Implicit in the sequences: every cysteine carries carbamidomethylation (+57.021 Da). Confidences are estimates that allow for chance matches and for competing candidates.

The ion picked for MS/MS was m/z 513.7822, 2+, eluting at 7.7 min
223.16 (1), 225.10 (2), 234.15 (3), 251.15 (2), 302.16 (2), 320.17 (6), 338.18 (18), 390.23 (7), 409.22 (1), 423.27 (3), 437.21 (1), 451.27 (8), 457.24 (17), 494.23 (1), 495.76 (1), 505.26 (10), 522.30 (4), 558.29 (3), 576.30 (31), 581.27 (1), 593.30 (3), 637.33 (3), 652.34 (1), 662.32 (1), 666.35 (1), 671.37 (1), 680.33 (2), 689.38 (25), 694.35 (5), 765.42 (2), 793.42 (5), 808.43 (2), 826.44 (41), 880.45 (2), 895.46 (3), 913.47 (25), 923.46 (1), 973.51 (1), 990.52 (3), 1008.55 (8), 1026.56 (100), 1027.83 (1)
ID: LSHIAN(deam)GVSK [99%]
Formula: C44H75N13O15 | Calculated mass: 1025.5506 Da | Precursor error: -0.7 ppm | Intensity explained: 92% | Bonds covered: 9 of 9 | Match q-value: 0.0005 | Protein: Alpha-glucan phosphorylase (Amuc_0235, B2UMC9) | Location: 265-274 | Species: Akkermansia muciniphila | Measured neutral mass: 1025.550 Da
Assigned peaks: 1026.56 p; 826.44 y(8); 576.30 y(6); 913.47 y(9); 689.38 y(7); 338.18 b(3); 457.24 y(9)^2; 505.26 y(5); 451.27 b(4); 390.23 y(4); 320.17 b(3)-18; 793.42 b(8); 694.35 b(7); 522.30 b(5); 895.46 y(9)-18; 558.29 y(6)-18; 234.15 y(2); 637.33 b(6); 423.27 a(4); 251.15 int. HI; 765.42 a(8); 225.10 int. SH; 880.45 b(9); 808.43 y(8)-18; 223.16 int. HI-28; 671.37 y(7)-18; 437.21 int. HIAN(deam); 666.35 a(7); 409.22 int. SHIA

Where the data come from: Taxon: Akkermansia muciniphila ATCC BAA-835. Cell pellets lysed in 8 M urea, reduced, FASP alkylation and trypsin digestion, C18 ZipTip desalting; nanoElute C18 (25 cm Aurora) separation on a timsTOF Pro in positive DDA-PASEF mode; spectral counting (NSAF) quantification. The sample: strain: ATCC BAA-835; treatment: monoculture; medium: BHI base medium; material: cell pellet; time: 24 h. The proteins had been digested by trypsin. Instrument = timsTOF Pro.